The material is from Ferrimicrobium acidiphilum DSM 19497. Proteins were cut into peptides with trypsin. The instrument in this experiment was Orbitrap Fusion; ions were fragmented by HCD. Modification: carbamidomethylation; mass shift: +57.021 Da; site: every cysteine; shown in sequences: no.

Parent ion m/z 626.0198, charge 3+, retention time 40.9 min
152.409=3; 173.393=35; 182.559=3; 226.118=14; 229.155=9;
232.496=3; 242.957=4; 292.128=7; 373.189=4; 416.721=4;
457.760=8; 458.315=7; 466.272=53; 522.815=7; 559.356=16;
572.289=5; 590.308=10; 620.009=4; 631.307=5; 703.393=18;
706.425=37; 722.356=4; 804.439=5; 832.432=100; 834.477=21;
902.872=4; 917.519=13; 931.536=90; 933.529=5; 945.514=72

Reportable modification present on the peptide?
None to report.

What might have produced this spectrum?
- RFQASIELPQFTALVR, probability 99%

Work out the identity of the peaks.
ion	m/z
b7	832.432
y8	931.536
b8	945.514
y8++	466.272
y6	706.425
y7	834.477
b6	703.393
y5	559.356
PQ internal	226.118
a8	917.519
b5	590.308
y8-NH3++	457.760
y9++	522.815
y4	458.315
b5-H2O	572.289
a7	804.439
precursor-H2O+++	620.009
PQF internal	373.189
b7++	416.721

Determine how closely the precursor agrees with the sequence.
That is an error of +0.5 ppm, since the calculated m/z is 626.0195.

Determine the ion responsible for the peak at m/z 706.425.
The ion at m/z 706.425 is y6, corresponding to the last 6 residues (FTALVR), charge 1+.

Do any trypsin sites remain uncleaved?
1 altogether: after R1.

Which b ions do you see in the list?
b5, b6, b7 and b8.